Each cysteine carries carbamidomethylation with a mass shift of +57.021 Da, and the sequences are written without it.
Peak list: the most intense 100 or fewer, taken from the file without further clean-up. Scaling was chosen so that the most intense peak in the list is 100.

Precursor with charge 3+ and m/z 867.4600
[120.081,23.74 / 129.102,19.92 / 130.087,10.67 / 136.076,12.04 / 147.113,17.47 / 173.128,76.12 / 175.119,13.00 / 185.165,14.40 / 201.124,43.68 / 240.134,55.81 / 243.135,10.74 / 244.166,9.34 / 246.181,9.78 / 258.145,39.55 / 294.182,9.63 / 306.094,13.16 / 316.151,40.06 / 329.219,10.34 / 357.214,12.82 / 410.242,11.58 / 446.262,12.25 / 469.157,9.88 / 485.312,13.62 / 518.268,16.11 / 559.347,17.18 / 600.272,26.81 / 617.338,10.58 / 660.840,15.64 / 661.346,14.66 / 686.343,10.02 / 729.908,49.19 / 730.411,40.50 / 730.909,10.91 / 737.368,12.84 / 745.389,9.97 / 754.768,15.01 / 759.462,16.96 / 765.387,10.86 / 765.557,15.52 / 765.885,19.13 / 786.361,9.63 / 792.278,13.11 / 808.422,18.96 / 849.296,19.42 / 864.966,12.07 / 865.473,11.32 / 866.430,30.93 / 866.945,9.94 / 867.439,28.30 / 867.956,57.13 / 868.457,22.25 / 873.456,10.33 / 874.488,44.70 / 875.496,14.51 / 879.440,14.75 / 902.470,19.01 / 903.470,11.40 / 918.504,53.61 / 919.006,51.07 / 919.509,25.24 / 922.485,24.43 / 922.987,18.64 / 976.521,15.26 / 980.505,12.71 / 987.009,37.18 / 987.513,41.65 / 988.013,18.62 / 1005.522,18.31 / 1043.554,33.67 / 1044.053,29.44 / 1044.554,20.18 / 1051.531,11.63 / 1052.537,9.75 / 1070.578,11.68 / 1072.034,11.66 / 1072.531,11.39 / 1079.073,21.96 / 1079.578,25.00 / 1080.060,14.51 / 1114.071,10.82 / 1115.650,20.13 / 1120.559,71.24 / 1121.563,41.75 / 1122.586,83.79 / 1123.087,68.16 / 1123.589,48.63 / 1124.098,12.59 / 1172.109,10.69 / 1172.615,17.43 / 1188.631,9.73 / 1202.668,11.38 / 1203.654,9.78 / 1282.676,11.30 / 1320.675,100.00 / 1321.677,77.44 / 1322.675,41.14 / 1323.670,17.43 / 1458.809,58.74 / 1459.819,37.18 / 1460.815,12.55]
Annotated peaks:
147.113 y1 +K
294.182 y2 +F
976.521 y9
1458.809 y14
729.908 y14^2
864.966 y17^2 +NGV
922.485 y18^2 +D
987.009 y19^2 +E
1043.554 y20^2 +L
1079.073 y21^2 +A
1122.586 y22^2 +S
1172.109 y23^2 +V
258.145 b3 +GSL
357.214 b4 +V
129.102 y1-18
130.087 y1-17
902.470 y8-17
1114.071 y22-17^2
240.134 b3-18
329.219 a4
120.081 imm. F
730.411 y14^2 isotope
730.909 y14^2 2nd isotope
865.473 y17^2 isotope
903.470 y8-17 isotope
922.987 y18^2 isotope
987.513 y19^2 isotope
988.013 y19^2 2nd isotope
1044.053 y20^2 isotope
1044.554 y20^2 2nd isotope
1079.578 y21^2 isotope
1123.087 y22^2 isotope
1123.589 y22^2 2nd isotope
1124.098 y22^2 3rd isotope
1172.615 y23^2 isotope
1459.819 y14 isotope
1460.815 y14 2nd isotope
Shortlist:
#1 GSLVSALEDNGVPTGVKGNVQGNLFK	0.99
Molecular formula: C113H186N32O38 | Theoretical neutral mass: 2599.3606 Da | Error: -0.9 ppm | Share of listed intensity explained: 41% | Measured neutral mass: 2599.358 Da

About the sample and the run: The sample comes from Homo sapiens. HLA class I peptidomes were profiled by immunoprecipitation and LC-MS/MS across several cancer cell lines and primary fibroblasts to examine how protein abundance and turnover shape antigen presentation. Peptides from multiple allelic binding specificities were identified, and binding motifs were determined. Experimental condition: strain: HCC1937; material: cells; extract: HLA class I bound peptides (immunoprecipitation); method: Q Exactive. Precursors were fragmented using HCD.